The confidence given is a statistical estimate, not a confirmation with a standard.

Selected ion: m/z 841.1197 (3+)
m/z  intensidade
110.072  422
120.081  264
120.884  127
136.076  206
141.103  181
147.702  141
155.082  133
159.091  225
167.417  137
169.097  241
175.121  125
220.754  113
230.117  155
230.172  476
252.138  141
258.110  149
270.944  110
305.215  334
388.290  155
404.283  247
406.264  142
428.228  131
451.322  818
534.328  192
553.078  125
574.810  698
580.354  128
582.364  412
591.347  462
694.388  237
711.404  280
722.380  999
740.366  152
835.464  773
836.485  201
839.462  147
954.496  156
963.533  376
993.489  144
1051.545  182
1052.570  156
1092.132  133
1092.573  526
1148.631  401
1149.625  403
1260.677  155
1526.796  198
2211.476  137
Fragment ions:
* 722.380 = b4
* 451.322 = y1
* 835.464 = b5
* 574.810 = y7++
* 1092.573 = b7
* 591.347 = b3
* 582.364 = y2
* 1149.625 = y7 13C
* 1148.631 = y7
* 963.533 = b6
* 305.215 = tag ion
* 711.404 = y3
* 169.097 = internal PA
* 694.388 = y3-NH3
* 159.091 = imm(W)
* 534.328 = b2
* 1051.545 = y6
* 141.103 = internal PA-CO
* 954.496 = y5
* 1260.677 = b9
* 230.117 = internal QE-CO
* 258.110 = internal QE
* 406.264 = b1
* 252.138 = internal PPG
* 155.082 = internal PG
What it could be: {"(+304.21)-TQGMIQEPALPPGWEMK(+304.21)": "secure"}
Elemental formula: C101[13C]14H183N23[15N]4O31S2
Precursor mass error: +0.3 ppm
Explained intensity: 68%
Bonds covered: 14 of 16
Residues the ladder does not order: P8-A9, G13-W14

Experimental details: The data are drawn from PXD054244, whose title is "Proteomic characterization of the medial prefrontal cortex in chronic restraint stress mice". Sample organism: Mus musculus. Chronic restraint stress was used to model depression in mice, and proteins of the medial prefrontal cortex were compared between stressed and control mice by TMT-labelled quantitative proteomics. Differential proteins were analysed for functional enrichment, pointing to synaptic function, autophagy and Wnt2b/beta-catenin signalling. Recorded for this sample: material: medial prefrontal cortex. The digestion used trypsin. Acquisition instrument: Orbitrap Fusion Lumos.